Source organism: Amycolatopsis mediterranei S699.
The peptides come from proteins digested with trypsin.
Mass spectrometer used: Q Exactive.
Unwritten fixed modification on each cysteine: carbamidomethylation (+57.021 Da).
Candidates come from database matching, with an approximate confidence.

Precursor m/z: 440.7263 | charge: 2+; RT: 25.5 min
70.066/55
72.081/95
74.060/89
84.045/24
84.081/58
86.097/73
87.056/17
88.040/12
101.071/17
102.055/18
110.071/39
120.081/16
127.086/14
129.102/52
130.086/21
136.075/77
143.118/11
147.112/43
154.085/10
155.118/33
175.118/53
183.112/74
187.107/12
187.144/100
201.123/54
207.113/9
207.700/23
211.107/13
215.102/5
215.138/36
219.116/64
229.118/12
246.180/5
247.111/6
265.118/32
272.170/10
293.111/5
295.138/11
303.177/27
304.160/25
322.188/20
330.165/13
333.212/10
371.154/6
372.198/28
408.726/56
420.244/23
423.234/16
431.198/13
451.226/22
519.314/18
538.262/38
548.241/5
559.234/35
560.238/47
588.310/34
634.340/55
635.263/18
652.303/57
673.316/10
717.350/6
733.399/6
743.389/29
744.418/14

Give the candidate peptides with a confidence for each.
  M[Oxidation]VDVSSVK - near certain, 99%

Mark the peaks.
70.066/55 [unknown]
72.081/95 [Imm-V]
74.060/89 [unknown]
84.045/24 [unknown]
84.081/58 [Imm-K-NH3]
86.097/73 [unknown]
87.056/17 [unknown]
88.040/12 [Imm-D]
101.071/17 [unknown]
102.055/18 [unknown]
110.071/39 [unknown]
120.081/16 [unknown]
127.086/14 [unknown]
129.102/52 [y1-H2O]
130.086/21 [y1-NH3]
136.075/77 [unknown]
143.118/11 [unknown]
147.112/43 [y1]
154.085/10 [unknown]
155.118/33 [unknown]
175.118/53 [unknown]
183.112/74 [b2-CH4SO]
187.107/12 [unknown]
187.144/100 [unknown]
201.123/54 [unknown]
207.113/9 [unknown]
207.700/23 [unknown]
211.107/13 [unknown]
215.102/5 [unknown]
215.138/36 [unknown]
219.116/64 [a2]
229.118/12 [unknown]
246.180/5 [y2]
247.111/6 [b2]
265.118/32 [unknown]
272.170/10 [unknown]
293.111/5 [unknown]
295.138/11 [unknown]
303.177/27 [unknown]
304.160/25 [unknown]
322.188/20 [unknown]
330.165/13 [unknown]
333.212/10 [y3]
371.154/6 [unknown]
372.198/28 [unknown]
408.726/56 [p-CH4SO(2+)]
420.244/23 [y4]
423.234/16 [unknown]
431.198/13 [unknown]
451.226/22 [unknown]
519.314/18 [y5]
538.262/38 [unknown]
548.241/5 [b5]
559.234/35 [unknown]
560.238/47 [unknown]
588.310/34 [unknown]
634.340/55 [y6]
635.263/18 [b6]
652.303/57 [unknown]
673.316/10 [unknown]
717.350/6 [unknown]
733.399/6 [y7]
743.389/29 [unknown]
744.418/14 [unknown]

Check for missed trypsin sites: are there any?
The peptide contains none.